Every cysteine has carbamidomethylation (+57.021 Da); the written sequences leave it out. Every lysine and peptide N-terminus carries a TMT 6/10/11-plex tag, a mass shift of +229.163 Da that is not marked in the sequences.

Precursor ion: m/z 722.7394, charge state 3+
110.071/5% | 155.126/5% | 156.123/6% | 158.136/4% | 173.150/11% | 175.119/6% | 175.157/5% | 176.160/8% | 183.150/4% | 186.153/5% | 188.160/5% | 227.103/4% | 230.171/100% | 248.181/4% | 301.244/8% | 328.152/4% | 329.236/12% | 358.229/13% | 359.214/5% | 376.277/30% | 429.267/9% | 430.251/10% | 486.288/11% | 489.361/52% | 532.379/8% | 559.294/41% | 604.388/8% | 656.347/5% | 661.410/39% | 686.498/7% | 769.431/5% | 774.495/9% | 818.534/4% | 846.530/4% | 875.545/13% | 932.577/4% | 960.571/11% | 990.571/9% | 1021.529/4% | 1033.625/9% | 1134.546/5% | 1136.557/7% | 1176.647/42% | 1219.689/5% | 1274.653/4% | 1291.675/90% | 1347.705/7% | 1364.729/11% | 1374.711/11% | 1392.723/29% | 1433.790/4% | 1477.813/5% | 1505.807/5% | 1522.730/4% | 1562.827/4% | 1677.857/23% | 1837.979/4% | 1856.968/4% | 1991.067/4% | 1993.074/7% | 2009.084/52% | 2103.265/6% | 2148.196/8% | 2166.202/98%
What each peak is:
whole tag: 230.17
prec: 2166.20
b7: 1291.68
y2: 489.36
b6: 1176.65
y4: 661.41
y1: 376.28
b8: 1392.72
b11: 1677.86
y6: 875.55
b1: 329.24
b8-H2O: 1374.71
b4: 960.57
a8: 1364.73
y5: 774.50
y7: 990.57
y6-H2O^2: 429.27
a1: 301.24
y3: 604.39
b2: 686.50
b9: 1505.81
a9: 1477.81
y12: 1837.98
a4: 932.58
b10: 1562.83
b3: 846.53
a3: 818.53
b7-NH3: 1274.65
Proposed sequence: VKCNTDDTIGDLK
Match probability: 99%
Mods: only the fixed ones; Calculated mass: 2165.1971 Da; Mass error: -0.3 ppm; Intensity explained: 68%; Backbone bonds with an ion: 11 of 12; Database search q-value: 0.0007; Species: Homo sapiens; Precursor neutral mass: 2165.196 Da; Order not fixed by the main ion series: T5-D6

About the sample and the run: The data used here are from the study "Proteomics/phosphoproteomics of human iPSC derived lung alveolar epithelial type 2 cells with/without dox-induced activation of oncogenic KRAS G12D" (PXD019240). Sample source (organism): Homo sapiens. Proteins were digested with trypsin. Instrument used: Q Exactive HF-X. Processing: isotope clusters collapsed and converted to charge 1; other peaks left as measured.